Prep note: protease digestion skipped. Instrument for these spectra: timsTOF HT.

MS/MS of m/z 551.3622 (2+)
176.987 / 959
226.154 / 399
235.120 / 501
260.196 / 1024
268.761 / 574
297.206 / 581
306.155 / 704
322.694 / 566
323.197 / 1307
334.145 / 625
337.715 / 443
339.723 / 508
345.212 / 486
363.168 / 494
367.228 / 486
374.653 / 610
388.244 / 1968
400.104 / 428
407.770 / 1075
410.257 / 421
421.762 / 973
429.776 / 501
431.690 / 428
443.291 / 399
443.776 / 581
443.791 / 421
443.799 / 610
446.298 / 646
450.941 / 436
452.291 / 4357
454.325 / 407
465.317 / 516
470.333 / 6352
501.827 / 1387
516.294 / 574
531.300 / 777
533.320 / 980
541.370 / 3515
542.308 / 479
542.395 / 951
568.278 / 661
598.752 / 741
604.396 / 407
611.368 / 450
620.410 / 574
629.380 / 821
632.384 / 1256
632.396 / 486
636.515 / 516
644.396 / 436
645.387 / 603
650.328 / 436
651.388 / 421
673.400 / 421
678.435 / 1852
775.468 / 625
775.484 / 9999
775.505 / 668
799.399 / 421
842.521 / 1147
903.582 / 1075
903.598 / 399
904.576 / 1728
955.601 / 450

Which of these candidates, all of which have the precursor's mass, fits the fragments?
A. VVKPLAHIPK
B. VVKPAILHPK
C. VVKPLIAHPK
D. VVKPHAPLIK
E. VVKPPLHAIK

D, VVKPHAPLIK. Matched fragment ions of the b and y series: 9 for A, 9 for B, 9 for C, 14 for D and 11 for E.

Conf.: secure, 99%
Explained peaks:
ion	m/z
y7	775.484
y4	470.333
y8++	452.291
y5	541.370
y7++	388.244
y6	678.435
y9++	501.827
b6	632.384
b8	842.521
y8	903.582
y2	260.196
b8++	421.762
PHAPLI internal	629.380
PHA internal	306.155
y8-NH3++	443.776
PHAPL internal	516.294
y6++	339.723
PH internal	235.120
b9	955.601
a6	604.396
KP internal	226.154